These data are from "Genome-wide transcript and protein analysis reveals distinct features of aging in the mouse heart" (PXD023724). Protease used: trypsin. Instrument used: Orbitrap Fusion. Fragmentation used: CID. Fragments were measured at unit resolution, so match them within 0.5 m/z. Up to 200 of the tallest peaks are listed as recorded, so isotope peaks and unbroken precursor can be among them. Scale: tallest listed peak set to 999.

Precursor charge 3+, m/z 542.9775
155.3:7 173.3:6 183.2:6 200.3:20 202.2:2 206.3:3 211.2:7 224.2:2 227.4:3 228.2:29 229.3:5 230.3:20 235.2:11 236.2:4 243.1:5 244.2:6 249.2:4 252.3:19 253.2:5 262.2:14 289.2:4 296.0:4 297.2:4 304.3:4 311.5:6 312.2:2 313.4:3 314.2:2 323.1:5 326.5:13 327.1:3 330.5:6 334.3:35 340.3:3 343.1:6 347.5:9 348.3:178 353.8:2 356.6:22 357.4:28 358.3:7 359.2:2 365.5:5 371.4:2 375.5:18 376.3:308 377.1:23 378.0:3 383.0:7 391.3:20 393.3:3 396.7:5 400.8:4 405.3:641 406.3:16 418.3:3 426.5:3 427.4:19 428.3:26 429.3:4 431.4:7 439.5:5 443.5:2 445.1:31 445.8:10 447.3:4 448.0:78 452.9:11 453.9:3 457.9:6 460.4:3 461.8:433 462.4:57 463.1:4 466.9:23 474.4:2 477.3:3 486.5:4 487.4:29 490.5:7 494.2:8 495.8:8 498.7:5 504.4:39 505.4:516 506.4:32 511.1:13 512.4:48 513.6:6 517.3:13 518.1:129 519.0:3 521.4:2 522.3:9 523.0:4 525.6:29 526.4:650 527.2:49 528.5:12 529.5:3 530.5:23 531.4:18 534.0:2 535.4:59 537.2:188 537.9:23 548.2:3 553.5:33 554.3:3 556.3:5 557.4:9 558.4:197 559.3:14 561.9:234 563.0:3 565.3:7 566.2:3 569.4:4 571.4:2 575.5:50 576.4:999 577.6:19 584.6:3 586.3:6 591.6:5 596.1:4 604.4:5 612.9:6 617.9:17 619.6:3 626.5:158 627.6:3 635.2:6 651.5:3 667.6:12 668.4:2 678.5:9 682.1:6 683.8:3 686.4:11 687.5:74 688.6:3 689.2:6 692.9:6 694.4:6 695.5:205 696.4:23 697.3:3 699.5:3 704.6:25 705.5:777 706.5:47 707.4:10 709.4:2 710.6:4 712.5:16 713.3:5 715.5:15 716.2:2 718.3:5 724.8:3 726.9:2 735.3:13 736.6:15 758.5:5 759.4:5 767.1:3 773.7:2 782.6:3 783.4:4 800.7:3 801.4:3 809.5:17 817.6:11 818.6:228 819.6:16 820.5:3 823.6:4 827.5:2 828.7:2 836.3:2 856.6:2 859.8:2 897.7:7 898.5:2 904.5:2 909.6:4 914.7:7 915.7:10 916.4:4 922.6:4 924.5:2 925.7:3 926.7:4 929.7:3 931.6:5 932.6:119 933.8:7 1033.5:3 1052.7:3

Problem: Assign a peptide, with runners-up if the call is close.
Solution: (+229.16)-QSIHNLEAEK(+229.16)
Conf.: very strong

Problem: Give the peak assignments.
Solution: 376.3 y1, 505.4 y2, 576.4 y3, 705.5 y4, 818.6 y5, 932.6 y6, 466.9 y6^2, 535.4 y7^2, 558.4 b3, 695.5 b4, 348.3 b4^2, 405.3 b5^2, 461.8 b6^2, 526.4 b7^2, 561.9 b8^2, 487.4 y2-18, 687.5 y4-18, 428.3 b2-17, 530.5 a3, 626.5 b9^2 or y9-18^2, 537.2 prec-18^3, 429.3 b2-17 13C, 506.4 y2 13C, 559.3 b3 13C, 577.6 y3 13C, 688.6 y4-18 13C, 696.4 b4 13C, 706.5 y4 13C, 819.6 y5 13C, 933.8 y6 13C